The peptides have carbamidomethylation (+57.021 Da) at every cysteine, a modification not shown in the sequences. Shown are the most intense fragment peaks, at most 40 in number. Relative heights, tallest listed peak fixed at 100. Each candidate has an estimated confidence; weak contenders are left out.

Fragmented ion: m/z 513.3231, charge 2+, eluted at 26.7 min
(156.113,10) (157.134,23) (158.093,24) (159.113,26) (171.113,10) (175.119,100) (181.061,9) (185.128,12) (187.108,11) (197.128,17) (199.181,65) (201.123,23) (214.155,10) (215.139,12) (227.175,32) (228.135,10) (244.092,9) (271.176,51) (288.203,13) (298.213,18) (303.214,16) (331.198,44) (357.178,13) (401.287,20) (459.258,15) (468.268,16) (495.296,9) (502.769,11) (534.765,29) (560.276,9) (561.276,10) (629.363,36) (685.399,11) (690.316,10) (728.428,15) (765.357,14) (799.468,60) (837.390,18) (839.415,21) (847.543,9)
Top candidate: LIAVGIGAPSK - high
Modifications: none
Chemical formula: C47H84N12O13
Precursor error: +3.5 ppm
Intensity explained: 34%
Neutral mass: 1024.632 Da
Order not shown by the fragments: G5-I6, G7-A8, P9-K11
Marked peaks:
  331.198 y3
  459.258 y5
  629.363 y7
  728.428 y8
  799.468 y9
  227.175 b2
  298.213 b3
  199.181 a2
  228.135 internal AVG

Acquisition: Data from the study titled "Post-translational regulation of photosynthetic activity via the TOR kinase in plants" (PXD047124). The origin of the sample is Nicotiana benthamiana. The sample: material: leaf; treatment: biotin labelling; time: 2 h; extract: streptavidin enrichment of biotinylated proteins. The proteins were cleaved with trypsin. Mass spectrometer: Q Exactive. Fragmentation method: HCD.